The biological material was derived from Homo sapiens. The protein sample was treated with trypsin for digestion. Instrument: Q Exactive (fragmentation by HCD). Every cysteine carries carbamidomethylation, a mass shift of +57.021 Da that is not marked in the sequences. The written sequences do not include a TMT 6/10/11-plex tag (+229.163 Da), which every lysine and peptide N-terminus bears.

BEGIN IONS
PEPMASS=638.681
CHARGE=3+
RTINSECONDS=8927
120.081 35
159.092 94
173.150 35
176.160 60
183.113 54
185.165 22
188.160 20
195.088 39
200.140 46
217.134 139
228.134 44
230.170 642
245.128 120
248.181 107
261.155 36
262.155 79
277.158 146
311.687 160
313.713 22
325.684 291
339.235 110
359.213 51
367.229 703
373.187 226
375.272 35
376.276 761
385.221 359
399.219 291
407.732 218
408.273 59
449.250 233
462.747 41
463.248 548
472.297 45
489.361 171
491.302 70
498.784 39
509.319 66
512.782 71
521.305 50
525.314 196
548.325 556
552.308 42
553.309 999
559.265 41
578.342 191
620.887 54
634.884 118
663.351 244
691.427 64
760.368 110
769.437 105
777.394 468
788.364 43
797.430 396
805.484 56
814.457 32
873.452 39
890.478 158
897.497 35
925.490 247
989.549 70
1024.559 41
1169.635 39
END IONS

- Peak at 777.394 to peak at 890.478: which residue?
  The match is leucine or isoleucine (L/I): gap 113.084, residue mass 113.084.

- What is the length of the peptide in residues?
  A total of 12 residues.

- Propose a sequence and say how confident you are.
  HWPFQVINDGDK (99%)

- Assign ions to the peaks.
  120.081 → immonium F
159.092 → immonium W
200.140 → internal QV-28
217.134 → internal PF-28
228.134 → internal QV
230.170 → intact tag
245.128 → internal PF
277.158 → b2(2+)
325.684 → b3(2+)
339.235 → a1
367.229 → b1
373.187 → internal PFQ
376.276 → y1
399.219 → b4(2+)
463.248 → b5(2+)
491.302 → y2
512.782 → b6(2+)
525.314 → a2
548.325 → y3
553.309 → b2
559.265 → internal WPFQ
663.351 → y4
760.368 → y5-17
769.437 → a4
777.394 → y5
797.430 → b4
873.452 → y6-17
890.478 → y6
897.497 → a5
925.490 → b5
989.549 → y7
1024.559 → b6

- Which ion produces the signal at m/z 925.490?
  For m/z 925.490, the assignment is b5: the first 5 residues (HWPFQ), charge 1+.